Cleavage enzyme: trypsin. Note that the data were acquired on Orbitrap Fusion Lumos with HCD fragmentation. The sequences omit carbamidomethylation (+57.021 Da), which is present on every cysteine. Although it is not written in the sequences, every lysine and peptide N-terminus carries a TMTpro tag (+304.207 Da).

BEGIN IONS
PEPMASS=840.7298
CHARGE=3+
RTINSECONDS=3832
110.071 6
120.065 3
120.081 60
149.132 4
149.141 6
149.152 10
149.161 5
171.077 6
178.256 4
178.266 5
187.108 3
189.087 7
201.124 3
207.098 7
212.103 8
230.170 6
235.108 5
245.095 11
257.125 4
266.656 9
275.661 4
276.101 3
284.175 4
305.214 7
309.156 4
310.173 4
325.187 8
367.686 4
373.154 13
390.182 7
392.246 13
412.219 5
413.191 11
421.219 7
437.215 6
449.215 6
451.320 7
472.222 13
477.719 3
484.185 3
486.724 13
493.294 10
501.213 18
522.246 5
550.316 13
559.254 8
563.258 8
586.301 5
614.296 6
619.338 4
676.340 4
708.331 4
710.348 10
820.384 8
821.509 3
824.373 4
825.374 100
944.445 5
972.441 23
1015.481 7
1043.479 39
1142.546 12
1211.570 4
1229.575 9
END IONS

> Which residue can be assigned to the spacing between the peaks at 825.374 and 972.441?
Peak-to-peak difference 147.067; matches phenylalanine (F), residue mass 147.068.

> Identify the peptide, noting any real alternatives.
1. STGCDFAVSPNLM[+15.9949]PM[+15.9949]QQIST - 99%

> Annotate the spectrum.
b5 at 825.374, imm(F) at 120.081, b7 at 1043.479, b6 at 972.441, internal-PM[+15.9949]QQ at 501.213, internal-PM[+15.9949]Q at 373.154, internal-PNLM[+15.9949] at 472.222, b3 at 550.316, b1 at 392.246, b8 at 1142.546, internal-M[+15.9949]P at 245.095, b2 at 493.294, b4 at 710.348, b9 at 1229.575, internal-PNL at 325.187, y7 at 820.384, internal-PN at 212.103, y2-H2O at 189.087, intact tag at 305.214, a7 at 1015.481, y2 at 207.098, internal-PM[+15.9949]QQI at 614.296, internal-SPNL at 412.219, a6 at 944.445, b9-H2O at 1211.570, internal-QQ at 257.125, internal-VS at 187.108, y1 at 120.065, internal-M[+15.9949]Q at 276.101, internal-IS at 201.124

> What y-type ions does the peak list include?
y1, y2 and y7.

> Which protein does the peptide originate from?
Succinyl-CoA:3-ketoacid coenzyme A transferase 1, mitochondrial (Oxct1, Q9D0K2), residues 501 to 520.